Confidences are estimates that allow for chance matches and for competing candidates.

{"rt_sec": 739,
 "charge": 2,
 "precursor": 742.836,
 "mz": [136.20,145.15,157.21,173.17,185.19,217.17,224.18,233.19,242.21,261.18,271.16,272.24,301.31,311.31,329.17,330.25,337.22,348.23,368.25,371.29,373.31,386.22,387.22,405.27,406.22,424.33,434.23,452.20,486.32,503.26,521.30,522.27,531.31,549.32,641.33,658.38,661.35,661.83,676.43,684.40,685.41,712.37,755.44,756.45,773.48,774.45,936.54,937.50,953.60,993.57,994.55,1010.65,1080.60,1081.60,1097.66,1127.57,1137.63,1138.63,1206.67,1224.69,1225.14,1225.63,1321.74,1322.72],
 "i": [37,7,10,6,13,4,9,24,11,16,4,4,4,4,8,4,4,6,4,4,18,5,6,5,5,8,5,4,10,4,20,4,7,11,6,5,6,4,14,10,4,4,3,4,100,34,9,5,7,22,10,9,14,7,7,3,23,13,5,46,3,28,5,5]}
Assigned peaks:
y2 +RP: 272.24
y3 +T: 373.31
y6 +SSE: 676.43
y7 +P: 773.48
y8 +Y: 936.54
y9 +G: 993.57
y10 +S: 1080.60
y11 +G: 1137.63
y12 +S: 1224.69
y13 +P: 1321.74
y13 2+: 661.35
b2 +YP: 261.18
b3 +S: 348.23
b4 +G: 405.27
b6 +SG: 549.32
b7 +Y: 712.37
y6-H2O: 658.38
y7-H2O: 755.44
y7-NH3: 756.45
y12-H2O: 1206.67
b4-H2O: 387.22
b6-H2O: 531.31
a2: 233.19
a6: 521.30
a7: 684.40
y7 isotope: 774.45
y8 isotope: 937.50
y9 isotope: 994.55
y10 isotope: 1081.60
y11 isotope: 1138.63
y13 isotope: 1322.72
Candidate peptides:
1) YPSGSGYPSSETRP, confident, 99%
Modified residues: none | Elemental formula: C64H93N17O24 | Theoretical neutral mass: 1483.6579 Da | Matched intensity: 65% | From protein: Collagen alpha-1(IV) chain isoform X1 (LOC725926, A0A7M7G9D4) | Location: 145-158 | Organism: Apis mellifera | Neutral mass: 1483.657 Da

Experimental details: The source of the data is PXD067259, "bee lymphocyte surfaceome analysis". Taxonomy: Apis mellifera. The sample: material: hemocytes; extract: cell-surface tryptic shaving peptides. The protease used was trypsin. Spectra were acquired by HCD fragmentation; the instrument was Orbitrap Exploris 240. Fragments were measured at unit resolution, so match them within 0.5 m/z.